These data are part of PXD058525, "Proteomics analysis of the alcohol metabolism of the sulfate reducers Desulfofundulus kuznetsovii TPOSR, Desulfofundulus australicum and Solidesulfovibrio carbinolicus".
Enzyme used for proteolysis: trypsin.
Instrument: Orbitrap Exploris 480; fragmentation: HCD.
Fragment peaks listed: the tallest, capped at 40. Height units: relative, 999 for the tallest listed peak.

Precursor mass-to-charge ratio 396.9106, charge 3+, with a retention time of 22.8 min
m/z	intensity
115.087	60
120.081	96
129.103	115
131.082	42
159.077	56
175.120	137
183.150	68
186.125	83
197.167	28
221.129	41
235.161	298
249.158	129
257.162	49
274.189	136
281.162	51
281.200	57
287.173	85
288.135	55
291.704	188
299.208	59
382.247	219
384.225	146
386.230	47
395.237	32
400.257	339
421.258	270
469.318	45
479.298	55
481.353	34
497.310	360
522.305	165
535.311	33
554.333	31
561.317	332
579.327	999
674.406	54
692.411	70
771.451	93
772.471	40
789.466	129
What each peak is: [(579.327, "y(5)"), (497.310, "b(5)"), (400.257, "b(4)"), (561.317, "y(5)-H2O"), (421.258, "y(3)"), (382.247, "b(4)-H2O"), (522.305, "y(4)"), (175.120, "y(1)"), (274.189, "y(2)"), (789.466, "y(7)"), (249.158, "b(5) 2+"), (120.081, "Imm-F"), (771.451, "y(7)-H2O"), (287.173, "b(3)"), (186.125, "int GK"), (692.411, "y(6)"), (299.208, "int GKL"), (159.077, "b(2)"), (479.298, "b(5)-H2O"), (674.406, "y(6)-H2O"), (281.162, "y(5)-H2O 2+"), (257.162, "y(2)-NH3"), (386.230, "y(7)-H2O 2+"), (469.318, "a(5)"), (131.082, "a(2)"), (395.237, "y(7) 2+")]
Call: TGKLPIGTFVR (prob. 99%)
PTMs: none | Molecular formula: C55H93N15O14 | Calculated monoisotopic mass: 1187.7026 Da | Explained intensity: 78% | Bonds covered: 9 of 10 | Protein: 2-oxoacid:ferredoxin oxidoreductase subunit beta (C3Y92_08660, A0A4V0YQS2) | Order taken from the database: T1-G2